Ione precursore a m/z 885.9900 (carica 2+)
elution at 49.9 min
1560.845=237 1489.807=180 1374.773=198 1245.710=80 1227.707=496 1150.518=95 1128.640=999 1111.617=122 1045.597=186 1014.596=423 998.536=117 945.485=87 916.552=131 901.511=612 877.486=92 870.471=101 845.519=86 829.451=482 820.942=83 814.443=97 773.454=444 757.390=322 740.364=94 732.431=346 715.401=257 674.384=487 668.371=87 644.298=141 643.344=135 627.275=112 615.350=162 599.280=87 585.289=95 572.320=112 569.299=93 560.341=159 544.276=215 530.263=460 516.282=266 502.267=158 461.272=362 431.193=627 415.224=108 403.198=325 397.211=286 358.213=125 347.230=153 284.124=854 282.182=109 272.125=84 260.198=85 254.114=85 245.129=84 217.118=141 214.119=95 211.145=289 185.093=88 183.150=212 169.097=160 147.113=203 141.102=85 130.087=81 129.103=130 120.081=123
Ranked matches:
  IPADFVNLQVNVNSIK	high, 99%
Mods: none
Formula: C80H131N21O24
Calculated mass: 1769.9676 Da
Intensity explained: 77%
Bond coverage: 15 of 15
Species: Homo sapiens
Fragment ions: 147.113 y1 | 260.198 y2 | 347.230 y3 | 461.272 y4 | 560.341 y5 | 674.384 y6 | 773.454 y7 | 901.511 y8 | 1014.596 y9 | 1128.640 y10 | 1227.707 y11 | 1374.773 y12 | 1489.807 y13 | 1560.845 y14 | 829.451 y15++ | 211.145 b2 | 282.182 b3 | 397.211 b4 | 544.276 b5 | 643.344 b6 | 757.390 b7 | 870.471 b8 | 998.536 b9 | 129.103 y1-H2O | 130.087 y1-NH3 | 1111.617 y10-NH3 | 820.942 y15-NH3++ | 740.364 b7-NH3 | 183.150 a2 | 516.282 a5 | 615.350 a6 | 877.486 precursor-NH3++ | 141.102 internal-PA-CO | 169.097 internal-PA | 214.119 internal-VN | 284.124 internal-PAD | 431.193 internal-PADF | 530.263 internal-PADFV | 120.081 Imm-F

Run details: The sample was prepared from Homo sapiens. Fragmentation was done with HCD.